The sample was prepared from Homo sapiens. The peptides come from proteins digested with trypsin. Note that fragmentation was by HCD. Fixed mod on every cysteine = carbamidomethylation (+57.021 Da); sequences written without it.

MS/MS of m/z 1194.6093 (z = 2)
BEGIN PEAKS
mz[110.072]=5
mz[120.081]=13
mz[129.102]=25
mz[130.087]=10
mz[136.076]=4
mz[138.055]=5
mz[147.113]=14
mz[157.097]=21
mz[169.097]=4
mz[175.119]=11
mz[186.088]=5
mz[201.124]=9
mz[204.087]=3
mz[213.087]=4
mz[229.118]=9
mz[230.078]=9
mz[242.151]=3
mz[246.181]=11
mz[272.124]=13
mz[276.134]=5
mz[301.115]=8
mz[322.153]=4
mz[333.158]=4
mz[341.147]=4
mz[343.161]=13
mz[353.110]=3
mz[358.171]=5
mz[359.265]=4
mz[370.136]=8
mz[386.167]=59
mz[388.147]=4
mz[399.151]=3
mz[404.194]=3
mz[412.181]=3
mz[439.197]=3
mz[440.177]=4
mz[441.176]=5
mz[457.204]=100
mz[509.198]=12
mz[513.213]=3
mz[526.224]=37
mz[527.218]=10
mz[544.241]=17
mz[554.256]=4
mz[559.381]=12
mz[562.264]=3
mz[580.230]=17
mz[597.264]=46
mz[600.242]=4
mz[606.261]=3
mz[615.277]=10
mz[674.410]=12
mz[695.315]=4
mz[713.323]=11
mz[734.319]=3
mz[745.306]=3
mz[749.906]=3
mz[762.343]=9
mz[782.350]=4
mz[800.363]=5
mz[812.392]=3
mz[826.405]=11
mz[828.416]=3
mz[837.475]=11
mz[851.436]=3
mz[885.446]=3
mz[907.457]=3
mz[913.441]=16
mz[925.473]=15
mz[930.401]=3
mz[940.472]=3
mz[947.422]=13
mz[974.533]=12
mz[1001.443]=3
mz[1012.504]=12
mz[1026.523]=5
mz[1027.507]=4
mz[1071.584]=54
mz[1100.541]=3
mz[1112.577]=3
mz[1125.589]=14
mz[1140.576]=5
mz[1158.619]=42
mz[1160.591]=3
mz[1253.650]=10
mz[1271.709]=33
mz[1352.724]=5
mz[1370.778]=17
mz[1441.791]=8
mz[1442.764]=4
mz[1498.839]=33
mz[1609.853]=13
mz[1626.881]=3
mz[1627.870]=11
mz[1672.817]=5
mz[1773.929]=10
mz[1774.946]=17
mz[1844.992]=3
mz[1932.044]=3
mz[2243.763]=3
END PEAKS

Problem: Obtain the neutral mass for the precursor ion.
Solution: 2387.204 Da. Working: subtract the proton mass 1.00728 from the m/z, then multiply by 2.

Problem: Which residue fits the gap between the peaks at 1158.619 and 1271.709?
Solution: It works out to 113.090, which fits leucine or isoleucine (L/I) (residue mass 113.084).

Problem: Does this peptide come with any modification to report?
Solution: Yes, the peptide bears carbamylation on the N-terminus.

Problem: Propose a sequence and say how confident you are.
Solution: [Carbamyl]-LDNASAFQGAVISPHYDSLLVK
Certainty: 99%

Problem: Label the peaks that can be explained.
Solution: 110.072 = imm. H, 120.081 = imm. F, 129.102 = a1, 130.087 = y1-NH3, 136.076 = imm. Y, 147.113 = y1, 157.097 = b1, 186.088 = internal-NA, 201.124 = internal-IS, 230.078 = internal-DN, 246.181 = y2, 272.124 = b2, 276.134 = internal-FQ, 301.115 = internal-DNA, 322.153 = internal-SPH, 333.158 = internal-FQG, 358.171 = a3, 359.265 = y3, 386.167 = b3, 388.147 = internal-DNAS, 404.194 = internal-AFQG, 439.197 = b4-H2O, 440.177 = b4-NH3, 457.204 = b4, 513.213 = internal-PHYD, 526.224 = b5-H2O, 527.218 = b5-NH3, 544.241 = b5, 559.381 = y5, 597.264 = b6-H2O, 600.242 = internal-PHYDS, 615.277 = b6, 674.410 = y6, 713.323 = internal-PHYDSL, 745.306 = b7-NH3, 762.343 = b7, 837.475 = y7, 930.401 = b9-NH3, 947.422 = b9, 974.533 = y8, 1001.443 = b10-NH3, 1071.584 = y9, 1158.619 = y10, 1271.709 = y11, 1370.778 = y12, 1441.791 = y13, 1498.839 = y14, 1609.853 = y15-NH3, 1626.881 = y15, 1844.992 = y17, 1932.044 = y18

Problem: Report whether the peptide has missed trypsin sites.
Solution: No.

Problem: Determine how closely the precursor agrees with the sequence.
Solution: Error -3.4 ppm vs. calculated m/z 1194.6133.

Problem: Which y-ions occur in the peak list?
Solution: y1, y2, y3, y5, y6, y7, y8, y9, y10, y11, y12, y13, y14, y15, y17 and y18.

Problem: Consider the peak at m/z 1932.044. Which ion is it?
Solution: It is y18 at m/z 1932.044: the last 18 residues (SAFQGAVISPHYDSLLVK), charge 1+.